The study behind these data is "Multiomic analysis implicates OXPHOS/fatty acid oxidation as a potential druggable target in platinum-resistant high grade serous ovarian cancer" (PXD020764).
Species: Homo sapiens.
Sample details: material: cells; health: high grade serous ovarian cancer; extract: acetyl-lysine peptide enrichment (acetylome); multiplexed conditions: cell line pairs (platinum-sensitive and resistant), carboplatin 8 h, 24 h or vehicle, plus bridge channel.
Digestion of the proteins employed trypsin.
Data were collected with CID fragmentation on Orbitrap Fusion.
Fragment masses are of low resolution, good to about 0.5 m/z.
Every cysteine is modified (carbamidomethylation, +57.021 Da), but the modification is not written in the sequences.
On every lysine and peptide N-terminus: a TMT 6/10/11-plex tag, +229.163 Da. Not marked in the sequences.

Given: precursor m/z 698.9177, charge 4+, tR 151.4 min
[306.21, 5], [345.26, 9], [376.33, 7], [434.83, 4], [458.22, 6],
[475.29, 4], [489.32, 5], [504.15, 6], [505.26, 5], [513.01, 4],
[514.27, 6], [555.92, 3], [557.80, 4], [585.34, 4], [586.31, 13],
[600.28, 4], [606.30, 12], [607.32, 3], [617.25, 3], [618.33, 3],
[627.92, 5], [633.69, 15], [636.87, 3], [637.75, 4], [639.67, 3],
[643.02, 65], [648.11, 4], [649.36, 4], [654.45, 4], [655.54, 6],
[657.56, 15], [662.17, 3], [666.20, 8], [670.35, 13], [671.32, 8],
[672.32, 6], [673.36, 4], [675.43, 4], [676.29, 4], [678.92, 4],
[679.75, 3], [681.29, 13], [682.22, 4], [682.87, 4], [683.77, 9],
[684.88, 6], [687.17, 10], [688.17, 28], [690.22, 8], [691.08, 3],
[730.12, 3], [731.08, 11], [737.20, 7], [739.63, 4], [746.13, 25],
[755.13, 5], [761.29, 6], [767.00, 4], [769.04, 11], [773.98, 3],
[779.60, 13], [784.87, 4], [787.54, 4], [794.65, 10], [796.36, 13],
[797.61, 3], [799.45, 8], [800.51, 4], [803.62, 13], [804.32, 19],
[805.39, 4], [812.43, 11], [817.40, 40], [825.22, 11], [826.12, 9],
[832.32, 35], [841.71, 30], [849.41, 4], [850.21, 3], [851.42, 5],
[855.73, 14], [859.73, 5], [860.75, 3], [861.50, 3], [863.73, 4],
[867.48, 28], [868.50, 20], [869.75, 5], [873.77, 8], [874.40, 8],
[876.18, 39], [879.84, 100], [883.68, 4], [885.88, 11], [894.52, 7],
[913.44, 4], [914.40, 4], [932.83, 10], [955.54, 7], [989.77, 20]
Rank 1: DLQNVNITLRILFRPVASQLPR
Est. probability: 99%
Modifications: only the fixed ones; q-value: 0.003; Precursor neutral mass: 2791.642 Da
Fragment matches:
- y5, 600.28
- y8, 867.48
- b1, 345.26
- b2, 458.22
- b3, 586.31
- b5, 799.45
- b6, 913.44
- b12^2, 812.43
- b13^2, 885.88
- b21^3, 873.77
- b5 iso1, 800.51